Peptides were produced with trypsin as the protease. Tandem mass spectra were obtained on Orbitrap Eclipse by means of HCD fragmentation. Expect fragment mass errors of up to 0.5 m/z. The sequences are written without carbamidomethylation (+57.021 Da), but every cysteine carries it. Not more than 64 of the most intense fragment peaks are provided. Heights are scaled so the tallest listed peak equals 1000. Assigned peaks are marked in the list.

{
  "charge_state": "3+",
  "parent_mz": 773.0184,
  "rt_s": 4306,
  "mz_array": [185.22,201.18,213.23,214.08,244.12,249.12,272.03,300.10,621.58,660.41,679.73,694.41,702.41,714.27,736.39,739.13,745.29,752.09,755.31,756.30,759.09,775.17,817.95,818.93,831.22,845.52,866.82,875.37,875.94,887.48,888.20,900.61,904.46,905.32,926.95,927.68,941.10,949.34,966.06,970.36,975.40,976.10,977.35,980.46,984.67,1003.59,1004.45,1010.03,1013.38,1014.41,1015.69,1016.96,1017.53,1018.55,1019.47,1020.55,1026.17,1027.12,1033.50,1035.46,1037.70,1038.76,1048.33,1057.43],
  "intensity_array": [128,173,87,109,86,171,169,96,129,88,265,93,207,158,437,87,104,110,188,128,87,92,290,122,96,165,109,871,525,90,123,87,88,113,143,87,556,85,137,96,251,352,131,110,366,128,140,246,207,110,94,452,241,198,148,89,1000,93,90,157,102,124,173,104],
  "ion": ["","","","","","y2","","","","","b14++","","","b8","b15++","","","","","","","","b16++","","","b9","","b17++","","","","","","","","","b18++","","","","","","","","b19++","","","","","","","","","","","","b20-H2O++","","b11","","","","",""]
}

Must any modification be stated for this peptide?
The answer is no.

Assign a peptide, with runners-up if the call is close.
{"RTATVGGAMMGSTHIYDMSTVM": 0.99}

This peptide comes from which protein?
Splicing factor 3B subunit 2 (Sf3b2, Q3UJB0), residues 774 to 795.

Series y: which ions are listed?
y2.

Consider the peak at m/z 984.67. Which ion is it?
The peak at m/z 984.67 is assigned to b19++, which represents the first 19 residues (RTATVGGAMMGSTHIYDMS), charge 2+.

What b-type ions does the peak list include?
b8, b9, b11, b14, b15, b16, b17, b18 and b19.